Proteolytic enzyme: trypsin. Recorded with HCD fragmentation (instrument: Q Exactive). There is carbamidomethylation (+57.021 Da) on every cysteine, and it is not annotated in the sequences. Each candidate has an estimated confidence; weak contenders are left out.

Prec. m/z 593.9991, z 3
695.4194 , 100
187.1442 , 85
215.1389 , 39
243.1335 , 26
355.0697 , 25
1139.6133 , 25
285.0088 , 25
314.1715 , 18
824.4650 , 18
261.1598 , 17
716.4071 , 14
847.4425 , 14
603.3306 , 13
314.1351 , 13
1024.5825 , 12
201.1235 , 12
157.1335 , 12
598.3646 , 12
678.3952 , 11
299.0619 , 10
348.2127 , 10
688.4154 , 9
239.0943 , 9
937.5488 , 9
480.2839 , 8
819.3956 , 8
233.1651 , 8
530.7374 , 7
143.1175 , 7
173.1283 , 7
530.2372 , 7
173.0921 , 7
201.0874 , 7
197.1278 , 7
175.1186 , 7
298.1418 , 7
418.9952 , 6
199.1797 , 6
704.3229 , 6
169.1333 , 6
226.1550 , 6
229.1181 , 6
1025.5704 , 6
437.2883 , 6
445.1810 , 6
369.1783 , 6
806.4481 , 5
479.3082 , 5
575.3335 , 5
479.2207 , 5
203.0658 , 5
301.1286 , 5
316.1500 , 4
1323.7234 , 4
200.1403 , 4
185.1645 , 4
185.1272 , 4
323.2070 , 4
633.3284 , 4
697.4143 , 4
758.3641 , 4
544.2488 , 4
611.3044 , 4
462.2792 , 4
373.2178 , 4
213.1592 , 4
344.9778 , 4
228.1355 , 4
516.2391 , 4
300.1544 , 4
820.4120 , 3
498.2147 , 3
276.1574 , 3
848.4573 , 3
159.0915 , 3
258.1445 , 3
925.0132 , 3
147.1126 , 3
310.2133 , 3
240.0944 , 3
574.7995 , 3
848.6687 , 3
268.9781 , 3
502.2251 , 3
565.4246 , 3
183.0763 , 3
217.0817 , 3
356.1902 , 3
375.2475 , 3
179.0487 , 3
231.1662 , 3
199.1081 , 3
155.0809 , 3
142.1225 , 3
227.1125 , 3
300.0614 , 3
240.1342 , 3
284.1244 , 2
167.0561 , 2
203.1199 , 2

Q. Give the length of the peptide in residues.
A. Length: 16 residues.

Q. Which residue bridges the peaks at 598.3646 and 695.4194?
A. Observed difference: 97.0548. Matching residue: proline (P). Residue mass: 97.0528.

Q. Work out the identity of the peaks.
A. 373.2178 -> y3 | 598.3646 -> y5 | 695.4194 -> y6 | 348.2127 -> y6 2+ | 824.4650 -> y7 | 937.5488 -> y8 | 1024.5825 -> y9 | 1139.6133 -> y10 | 1323.7234 -> y12 | 215.1389 -> b2 | 199.1081 -> y2-H2O | 356.1902 -> y3-NH3 | 678.3952 -> y6-NH3 | 806.4481 -> y7-H2O | 197.1278 -> b2-H2O | 310.2133 -> b3-H2O | 187.1442 -> a2 | 298.1418 -> int(IDS-H2O) | 300.1544 -> int(AID) | 314.1715 -> int(LEA) | 316.1500 -> int(IDS) | 323.2070 -> int(PPK) | 479.3082 -> int(PPKR)

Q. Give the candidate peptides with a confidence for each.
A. TLLEAIDSIEPPKRPT
Match probability: 99%

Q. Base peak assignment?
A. The m/z 695.4194 peak is y6, meaning the last 6 residues (PPKRPT), charge 1+.